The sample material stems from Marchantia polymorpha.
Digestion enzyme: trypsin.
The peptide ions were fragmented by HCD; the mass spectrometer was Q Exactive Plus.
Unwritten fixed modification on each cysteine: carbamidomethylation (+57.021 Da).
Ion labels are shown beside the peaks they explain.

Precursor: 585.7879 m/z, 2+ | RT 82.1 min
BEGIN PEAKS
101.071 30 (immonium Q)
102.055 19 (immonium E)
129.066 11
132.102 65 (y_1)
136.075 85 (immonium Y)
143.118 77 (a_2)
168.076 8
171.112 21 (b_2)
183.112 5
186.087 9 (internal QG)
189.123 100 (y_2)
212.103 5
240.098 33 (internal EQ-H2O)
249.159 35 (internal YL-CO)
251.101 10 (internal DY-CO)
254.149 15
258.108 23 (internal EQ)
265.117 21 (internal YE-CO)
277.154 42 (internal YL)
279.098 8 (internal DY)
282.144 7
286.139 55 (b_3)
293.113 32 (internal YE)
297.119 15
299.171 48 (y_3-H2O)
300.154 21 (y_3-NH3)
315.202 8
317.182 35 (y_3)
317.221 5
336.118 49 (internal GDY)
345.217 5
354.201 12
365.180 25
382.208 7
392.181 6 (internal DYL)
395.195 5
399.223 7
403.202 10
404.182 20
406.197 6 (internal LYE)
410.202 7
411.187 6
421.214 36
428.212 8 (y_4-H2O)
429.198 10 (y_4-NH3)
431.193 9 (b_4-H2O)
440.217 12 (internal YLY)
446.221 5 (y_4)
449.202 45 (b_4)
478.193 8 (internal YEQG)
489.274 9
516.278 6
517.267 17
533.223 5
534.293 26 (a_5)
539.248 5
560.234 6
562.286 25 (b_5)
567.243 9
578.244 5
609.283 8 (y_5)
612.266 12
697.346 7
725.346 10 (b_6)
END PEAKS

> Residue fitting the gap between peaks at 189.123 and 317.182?
Peak-to-peak difference 128.059; matches glutamine (Q), residue mass 128.059.

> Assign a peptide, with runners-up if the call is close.
LGDYLYEQGI, secure

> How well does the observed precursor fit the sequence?
Taking 585.7875 as the calculated m/z, the error equals +0.7 ppm.

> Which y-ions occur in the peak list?
y1, y2, y3, y4 and y5.

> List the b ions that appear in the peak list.
b2, b3, b4, b5 and b6.

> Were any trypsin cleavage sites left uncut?
None present.